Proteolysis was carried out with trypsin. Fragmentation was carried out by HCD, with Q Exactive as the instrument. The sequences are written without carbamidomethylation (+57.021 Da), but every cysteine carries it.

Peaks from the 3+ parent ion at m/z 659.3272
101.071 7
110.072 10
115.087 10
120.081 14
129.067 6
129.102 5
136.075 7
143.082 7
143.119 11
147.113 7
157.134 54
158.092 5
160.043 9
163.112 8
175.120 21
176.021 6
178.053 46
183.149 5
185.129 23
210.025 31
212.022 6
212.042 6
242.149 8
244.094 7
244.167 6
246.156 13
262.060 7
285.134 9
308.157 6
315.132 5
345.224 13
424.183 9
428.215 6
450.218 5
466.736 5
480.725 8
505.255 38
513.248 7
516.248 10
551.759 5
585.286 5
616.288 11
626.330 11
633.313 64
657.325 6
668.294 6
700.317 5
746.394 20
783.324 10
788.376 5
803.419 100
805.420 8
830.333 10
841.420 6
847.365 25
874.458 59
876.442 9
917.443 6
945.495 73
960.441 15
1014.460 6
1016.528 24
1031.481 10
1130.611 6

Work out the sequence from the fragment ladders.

The precursor, m/z 659.3272 with charge state 3+, has neutral mass 1974.960 Da.

Reading the y ions from the C-terminus, with water plus a proton (19.018) as the start:
y1 175.120: +156.102 = R
y2 246.156: +71.036 = A
y3 345.224: +99.068 = V
y4 505.255: +160.031 = C(+57.02)
y5 633.313: +128.058 = Q
y6 746.394: +113.081 = L/I
y7 803.419: +57.025 = G
y8 874.458: +71.039 = A
y9 945.495: +71.037 = A
y10 1016.528: +71.033 = A
From the last y ion up to MH+: 959.44 = an unresolved gap

Beginning at a proton (1.007), read the b ions from the N-terminus:
b2 185.129: +184.122 = a gap that could be A + L/I
b? 428.215: +243.086 = a gap that could be D + Q, or E + N, or G + W
b? 700.317: +272.102 = an unresolved gap
b? 847.365: +147.048 = M(+15.99)
b? 960.441: +113.076 = L/I
b? 1031.481: +71.040 = A

Result: [184.122][243.086][272.102]M[Oxidation]LAAAGLQCVAR, incomplete where a mass is shown. I and L are not distinguished.

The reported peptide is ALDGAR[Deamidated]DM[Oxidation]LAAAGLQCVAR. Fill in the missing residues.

184.122 = AL (calculated 184.121)
243.086 = DGA (calculated 243.086)
272.102 = R[Deamidated]D (calculated 272.112)
Peptide mass: 1974.962 Da (calculated).

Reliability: 90%
Interpreted peaks: 101.071 = imm(Q), 115.087 = int(AA-CO), 129.067 = int(GA), 143.082 = int(AA), 157.134 = a_2, 158.092 = y_1-NH3, 175.120 = y_1, 185.129 = b_2, 242.149 = int(LQ), 244.094 = int(DGA), 246.156 = y_2, 345.224 = y_3, 424.183 = b_8++, 428.215 = b_5, 480.725 = b_9++, 505.255 = y_4, 516.248 = b_10++, 551.759 = b_11++, 616.288 = y_5-NH3, 633.313 = y_5, 700.317 = b_7, 746.394 = y_6, 803.419 = y_7, 830.333 = b_8-NH3, 847.365 = b_8, 874.458 = y_8, 945.495 = y_9, 960.441 = b_9, 1014.460 = b_10-NH3, 1016.528 = y_10, 1031.481 = b_10